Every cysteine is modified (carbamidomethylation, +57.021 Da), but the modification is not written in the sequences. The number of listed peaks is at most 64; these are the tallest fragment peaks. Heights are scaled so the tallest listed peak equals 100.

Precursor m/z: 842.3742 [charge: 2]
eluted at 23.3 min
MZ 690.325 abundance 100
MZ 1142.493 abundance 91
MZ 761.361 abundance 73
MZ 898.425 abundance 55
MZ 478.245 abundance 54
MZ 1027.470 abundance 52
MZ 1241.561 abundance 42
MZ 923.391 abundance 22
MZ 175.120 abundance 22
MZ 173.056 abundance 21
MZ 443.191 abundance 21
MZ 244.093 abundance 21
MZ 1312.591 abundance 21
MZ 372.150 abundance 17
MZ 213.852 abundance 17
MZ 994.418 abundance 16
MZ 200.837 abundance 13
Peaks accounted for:
- 175.120: y1+ +R
- 478.245: y4+ +ATM
- 690.325: y6+ +PD
- 761.361: y7+ +A
- 898.425: y8+ +H
- 1027.470: y9+ +E
- 1142.493: y10+ +D
- 1241.561: y11+ +V
- 1312.591: y12+ +A
- 173.056: b2+ +DG
- 244.093: b3+ +A
- 372.150: b4+ +Q
- 443.191: b5+ +A
- 923.391: b9+
- 994.418: b10+ +A
Best hit: DGAQAVDEHAPDATMR - 0.99
Modifications: none | Chemical formula: C67H106N22O27S | Calculated mass: 1682.7318 Da | Precursor mass error: +1.2 ppm | Bonds covered: 11 of 15 | Observed mass: 1682.734 Da | Stretches of unproven order: D1-G2, P11-D12, A13-M15

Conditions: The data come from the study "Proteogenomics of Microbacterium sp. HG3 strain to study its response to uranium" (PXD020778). Source organism: Microbacterium sp. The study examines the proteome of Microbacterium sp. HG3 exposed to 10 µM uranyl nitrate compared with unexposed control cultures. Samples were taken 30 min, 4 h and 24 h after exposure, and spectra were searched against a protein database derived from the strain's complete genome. Recorded for this sample: strain: HG3. Digestion: trypsin. Analysis was carried out on Q Exactive HF.